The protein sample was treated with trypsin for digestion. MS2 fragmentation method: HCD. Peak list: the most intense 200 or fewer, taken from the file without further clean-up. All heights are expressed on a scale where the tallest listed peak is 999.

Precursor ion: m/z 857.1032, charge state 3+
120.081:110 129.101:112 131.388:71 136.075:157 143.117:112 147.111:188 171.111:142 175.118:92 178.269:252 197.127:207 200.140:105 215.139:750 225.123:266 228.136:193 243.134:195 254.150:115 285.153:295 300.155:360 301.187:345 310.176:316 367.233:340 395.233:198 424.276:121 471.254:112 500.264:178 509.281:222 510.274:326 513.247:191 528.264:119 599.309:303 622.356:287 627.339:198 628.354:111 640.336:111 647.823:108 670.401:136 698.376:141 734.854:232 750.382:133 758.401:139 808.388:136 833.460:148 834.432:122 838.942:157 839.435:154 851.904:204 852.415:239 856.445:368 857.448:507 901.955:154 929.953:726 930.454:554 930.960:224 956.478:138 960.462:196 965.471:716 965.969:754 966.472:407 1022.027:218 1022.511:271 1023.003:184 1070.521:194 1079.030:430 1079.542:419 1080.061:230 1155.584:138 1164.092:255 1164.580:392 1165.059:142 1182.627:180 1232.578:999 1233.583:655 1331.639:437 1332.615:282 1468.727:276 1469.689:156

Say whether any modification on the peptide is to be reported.
Nope.

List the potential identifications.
{"ELGLNLAGVSFHVGSGASDFTSLYK": "99%"}

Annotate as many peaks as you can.
- imm(F), 120.081
- y1-H2O, 129.101
- imm(Y), 136.075
- LG-CO internal, 143.117
- y1, 147.111
- LG internal, 171.111
- LN-CO internal, 200.140
- a2, 215.139
- b2-H2O, 225.123
- LN internal, 228.136
- b2, 243.134
- b3, 300.155
- y2, 310.176
- b4-H2O, 395.233
- b5-H2O, 509.281
- b6-H2O, 622.356
- y14 2+, 734.854
- y6, 758.401
- y15 2+, 808.388
- y16 2+, 851.904
- y18 2+, 929.953
- y18 2+ 13C, 930.454
- y18 2+ 13C2, 930.960
- y19-H2O 2+, 956.478
- y8, 960.462
- y19 2+, 965.471
- y19 2+ 13C, 965.969
- y19 2+ 13C2, 966.472
- y20 2+, 1022.027
- y10-H2O, 1070.521
- y21 2+, 1079.030
- y23-NH3 2+, 1155.584
- y23 2+, 1164.092
- y12, 1232.578
- y12 13C, 1233.583
- y13, 1331.639
- y14, 1468.727